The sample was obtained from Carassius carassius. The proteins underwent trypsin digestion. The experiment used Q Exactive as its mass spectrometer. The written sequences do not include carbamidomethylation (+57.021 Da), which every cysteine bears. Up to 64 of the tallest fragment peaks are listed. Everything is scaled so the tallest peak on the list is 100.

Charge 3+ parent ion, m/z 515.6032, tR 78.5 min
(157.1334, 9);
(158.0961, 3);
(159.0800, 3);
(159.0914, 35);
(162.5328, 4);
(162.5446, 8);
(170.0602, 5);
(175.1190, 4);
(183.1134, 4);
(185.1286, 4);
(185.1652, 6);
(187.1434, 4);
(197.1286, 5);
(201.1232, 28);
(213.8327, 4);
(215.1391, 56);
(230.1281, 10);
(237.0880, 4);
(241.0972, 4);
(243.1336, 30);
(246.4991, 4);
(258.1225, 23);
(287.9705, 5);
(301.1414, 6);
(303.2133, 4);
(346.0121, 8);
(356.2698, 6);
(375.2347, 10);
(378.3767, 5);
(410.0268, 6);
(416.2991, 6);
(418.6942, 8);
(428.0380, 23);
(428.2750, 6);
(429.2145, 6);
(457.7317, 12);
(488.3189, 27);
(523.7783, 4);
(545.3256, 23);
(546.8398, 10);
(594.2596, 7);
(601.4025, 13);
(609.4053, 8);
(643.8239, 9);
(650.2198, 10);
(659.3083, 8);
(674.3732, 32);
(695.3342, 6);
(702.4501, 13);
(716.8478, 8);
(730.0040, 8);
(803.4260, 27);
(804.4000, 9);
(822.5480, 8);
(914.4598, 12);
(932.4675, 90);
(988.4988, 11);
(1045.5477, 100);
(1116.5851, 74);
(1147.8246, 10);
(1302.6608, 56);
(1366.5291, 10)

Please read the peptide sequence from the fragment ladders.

For the precursor at m/z 515.6032 in charge state 3+, the neutral mass is 1543.788 Da.

y series read C-terminus first; origin at water plus a proton (19.018):
y2 303.2133: +284.1955 = a mass that would fit K + R
y3 416.2991: +113.0858 = L/I
y5 674.3732: +258.0741 = a mass that would fit E + E
y6 803.4260: +129.0528 = E
y7 932.4675: +129.0415 = E
y8 1045.5477: +113.0802 = L/I
y9 1116.5851: +71.0374 = A
y10 1302.6608: +186.0757 = W
Interval from the last y ion to the full peptide (MH+): 242.13 = a mass that would fit E + L/I, or K + N

b series | from N-terminus | start H+ (1.007):
b2 243.1336: +242.1263 = a mass that would fit E + L/I, or K + N
b3 429.2145: +186.0809 = W

What the steps support is [242.1263]WALEE[258.0741]L[284.1955]; they leave the rest open. Leu and Ile weigh the same, so both are written L.

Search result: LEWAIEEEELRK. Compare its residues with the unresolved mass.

LE accounts for the 242.1263 gap (calc. 242.127).
EE accounts for the 258.0741 gap (calc. 258.085).
RK accounts for the 284.1955 gap (calc. 284.196).
Total: 1543.788 Da calculated, 1543.788 Da from the precursor.

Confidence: high
Marked peaks: 157.1334 -> internal AI-CO; 159.0914 -> immonium W; 185.1286 -> internal AI; 215.1391 -> a2; 230.1281 -> internal WA-CO; 243.1336 -> b2; 258.1225 -> internal WA; 303.2133 -> y2; 416.2991 -> y3; 429.2145 -> b3; 457.7317 -> y7-H2O^2+; 674.3732 -> y5; 803.4260 -> y6; 914.4598 -> y7-H2O; 932.4675 -> y7; 1045.5477 -> y8; 1116.5851 -> y9; 1302.6608 -> y10